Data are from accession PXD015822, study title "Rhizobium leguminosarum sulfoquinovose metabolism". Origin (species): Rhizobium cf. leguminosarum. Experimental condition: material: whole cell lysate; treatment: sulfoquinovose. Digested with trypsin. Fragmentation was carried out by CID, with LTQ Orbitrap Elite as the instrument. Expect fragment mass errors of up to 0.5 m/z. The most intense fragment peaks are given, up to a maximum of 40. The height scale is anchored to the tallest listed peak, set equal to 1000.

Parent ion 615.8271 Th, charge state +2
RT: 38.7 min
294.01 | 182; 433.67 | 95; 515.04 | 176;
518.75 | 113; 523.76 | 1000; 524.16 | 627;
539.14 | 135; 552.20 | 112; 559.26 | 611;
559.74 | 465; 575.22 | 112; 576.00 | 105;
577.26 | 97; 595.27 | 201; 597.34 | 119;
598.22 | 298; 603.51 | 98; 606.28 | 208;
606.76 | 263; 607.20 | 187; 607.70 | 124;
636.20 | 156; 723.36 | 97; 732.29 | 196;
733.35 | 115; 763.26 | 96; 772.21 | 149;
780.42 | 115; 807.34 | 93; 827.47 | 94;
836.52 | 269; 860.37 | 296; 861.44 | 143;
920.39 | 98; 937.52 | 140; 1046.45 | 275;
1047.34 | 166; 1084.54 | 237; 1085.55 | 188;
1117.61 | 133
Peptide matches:
  IAGEQHSTIFK (very high)
Monoisotopic mass: 1229.6404 Da
Explained intensity: 56%
Backbone bonds with an ion: 8 of 10
Observed mass: 1229.640 Da
Termini: one end was not made by the enzyme
Order taken from the database: G3-E4, T8-I9
Ions assigned:
294.01 | 182 (y2); 433.67 | 95 (?); 515.04 | 176 (?);
518.75 | 113 (?); 523.76 | 1000 (y9(2+)); 524.16 | 627 (?);
539.14 | 135 (?); 552.20 | 112 (?); 559.26 | 611 (y10(2+));
559.74 | 465 (?); 575.22 | 112 (?); 576.00 | 105 (?);
577.26 | 97 (y5-H2O); 595.27 | 201 (y5); 597.34 | 119 (?);
598.22 | 298 (?); 603.51 | 98 (?); 606.28 | 208 (?);
606.76 | 263 (prec-H2O(2+)); 607.20 | 187 (?); 607.70 | 124 (?);
636.20 | 156 (b6); 723.36 | 97 (b7); 732.29 | 196 (y6);
733.35 | 115 (y6+i); 763.26 | 96 (?); 772.21 | 149 (?);
780.42 | 115 (?); 807.34 | 93 (b8-NH3); 827.47 | 94 (?);
836.52 | 269 (?); 860.37 | 296 (y7); 861.44 | 143 (y7+i);
920.39 | 98 (b9-NH3); 937.52 | 140 (b9); 1046.45 | 275 (y9);
1047.34 | 166 (y9+i); 1084.54 | 237 (b10); 1085.55 | 188 (b10+i);
1117.61 | 133 (y10)